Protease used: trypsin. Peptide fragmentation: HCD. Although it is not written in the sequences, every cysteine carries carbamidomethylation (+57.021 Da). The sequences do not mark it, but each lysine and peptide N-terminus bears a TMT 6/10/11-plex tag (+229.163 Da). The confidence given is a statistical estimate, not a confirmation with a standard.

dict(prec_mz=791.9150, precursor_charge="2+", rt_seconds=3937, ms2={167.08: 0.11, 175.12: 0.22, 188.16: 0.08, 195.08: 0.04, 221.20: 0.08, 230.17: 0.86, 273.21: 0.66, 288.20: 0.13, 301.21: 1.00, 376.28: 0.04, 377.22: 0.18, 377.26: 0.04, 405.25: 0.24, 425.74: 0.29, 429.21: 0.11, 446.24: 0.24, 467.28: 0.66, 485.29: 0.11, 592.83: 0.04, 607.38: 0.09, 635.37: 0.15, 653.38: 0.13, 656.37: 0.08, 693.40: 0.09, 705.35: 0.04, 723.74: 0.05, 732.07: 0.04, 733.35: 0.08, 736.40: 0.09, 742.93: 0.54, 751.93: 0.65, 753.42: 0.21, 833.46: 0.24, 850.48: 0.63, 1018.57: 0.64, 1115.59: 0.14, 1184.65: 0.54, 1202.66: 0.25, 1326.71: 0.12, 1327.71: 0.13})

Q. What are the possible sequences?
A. APS[Phospho]PAPPPLPSSR
Posterior probability: 99%

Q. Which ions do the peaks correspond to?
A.
m/z 175.12: y1
m/z 446.24: y4
m/z 656.37: y6
m/z 753.42: y7
m/z 377.22: y7 2+
m/z 850.48: y8
m/z 425.74: y8 2+
m/z 1018.57: y10
m/z 301.21: b1
m/z 733.35: b5
m/z 429.21: y4-NH3
m/z 736.40: y7-NH3
m/z 833.46: y8-NH3
m/z 1184.65: y12-H3PO4
m/z 592.83: y12-H3PO4 2+
m/z 467.28: b3-H3PO4
m/z 635.37: b5-H3PO4
m/z 273.21: a1
m/z 705.35: a5
m/z 742.93: prec-H3PO4 2+
m/z 405.25: int. PPPL
m/z 230.17: whole tag

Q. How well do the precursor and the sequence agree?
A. Calculation gives m/z 791.9132, hence an error of +2.2 ppm.

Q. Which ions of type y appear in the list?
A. y1, y4, y6, y7, y8 and y10.